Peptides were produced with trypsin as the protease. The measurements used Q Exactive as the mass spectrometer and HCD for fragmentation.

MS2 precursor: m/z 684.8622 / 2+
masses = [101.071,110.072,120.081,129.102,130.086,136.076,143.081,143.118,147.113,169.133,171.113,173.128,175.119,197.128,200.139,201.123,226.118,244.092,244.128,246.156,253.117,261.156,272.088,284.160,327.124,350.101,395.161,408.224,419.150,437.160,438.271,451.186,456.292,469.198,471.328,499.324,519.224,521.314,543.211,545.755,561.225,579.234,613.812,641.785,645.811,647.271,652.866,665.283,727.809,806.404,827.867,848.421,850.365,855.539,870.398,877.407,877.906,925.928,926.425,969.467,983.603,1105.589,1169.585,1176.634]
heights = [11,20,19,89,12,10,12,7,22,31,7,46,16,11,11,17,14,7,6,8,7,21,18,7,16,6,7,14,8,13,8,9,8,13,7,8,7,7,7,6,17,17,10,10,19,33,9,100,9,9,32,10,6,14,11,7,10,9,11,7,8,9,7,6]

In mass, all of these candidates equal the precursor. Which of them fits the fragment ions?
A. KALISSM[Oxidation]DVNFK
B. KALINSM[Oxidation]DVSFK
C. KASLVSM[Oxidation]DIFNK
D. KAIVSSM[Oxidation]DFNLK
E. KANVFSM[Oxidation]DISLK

KASLVSM[Oxidation]DIFNK, choice C. The number of matched b and y ions is 4 for A, 3 for B, 9 for C, 7 for D and 3 for E.

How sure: confident, 99%
Fragment ions: 120.081 -> Imm-F; 129.102 -> y1-H2O+; 130.086 -> y1-NH3+; 147.113 -> y1+; 200.139 -> b2+; 244.128 -> y2-NH3+; 261.156 -> y2+; 408.224 -> y3+; 471.328 -> a5+; 499.324 -> b5+; 652.866 -> parent-CH4SO++; 806.404 -> y7-CH4SO+; 848.421 -> b8+; 870.398 -> y7+; 969.467 -> y8+; 1105.589 -> y10-CH4SO+; 1169.585 -> y10+